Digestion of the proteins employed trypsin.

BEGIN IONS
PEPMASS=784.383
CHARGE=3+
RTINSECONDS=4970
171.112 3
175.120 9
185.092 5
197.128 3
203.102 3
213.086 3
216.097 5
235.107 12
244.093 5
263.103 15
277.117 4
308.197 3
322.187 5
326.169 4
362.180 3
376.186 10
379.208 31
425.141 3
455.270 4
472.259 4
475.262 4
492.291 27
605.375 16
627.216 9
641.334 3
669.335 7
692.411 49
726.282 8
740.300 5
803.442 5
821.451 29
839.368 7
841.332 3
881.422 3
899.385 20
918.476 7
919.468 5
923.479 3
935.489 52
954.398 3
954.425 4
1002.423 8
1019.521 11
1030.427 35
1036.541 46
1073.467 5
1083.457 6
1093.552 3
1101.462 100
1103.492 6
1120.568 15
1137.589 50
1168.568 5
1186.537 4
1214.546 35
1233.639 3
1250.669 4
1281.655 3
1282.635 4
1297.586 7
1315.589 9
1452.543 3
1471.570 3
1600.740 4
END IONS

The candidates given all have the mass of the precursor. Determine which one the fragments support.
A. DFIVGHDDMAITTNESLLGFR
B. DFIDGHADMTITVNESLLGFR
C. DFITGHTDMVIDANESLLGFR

Option A. Per candidate, the matched b and y ions number 19 for A, 10 for B and 10 for C.

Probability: 99%
Ion assignments: [(171.11, "internal LG"), (175.12, "y1"), (185.09, "internal TT-H2O"), (203.10, "internal TT"), (216.10, "internal TN"), (235.11, "a2"), (244.09, "internal NE"), (263.10, "b2"), (322.19, "y2"), (326.17, "b6-H2O++"), (362.18, "y3-NH3"), (376.19, "b3"), (379.21, "y3"), (425.14, "internal GHDD"), (492.29, "y4"), (605.38, "y5"), (669.34, "b6"), (692.41, "y6"), (803.44, "y7-H2O"), (821.45, "y7"), (899.39, "b8"), (918.48, "y8-NH3"), (935.49, "y8"), (1019.52, "y9-NH3"), (1030.43, "b9"), (1036.54, "y9"), (1073.47, "a10"), (1083.46, "b10-H2O"), (1101.46, "b10"), (1120.57, "y10-NH3"), (1137.59, "y10"), (1214.55, "b11"), (1233.64, "y11-NH3"), (1250.67, "y11"), (1297.59, "b12-H2O"), (1315.59, "b12")]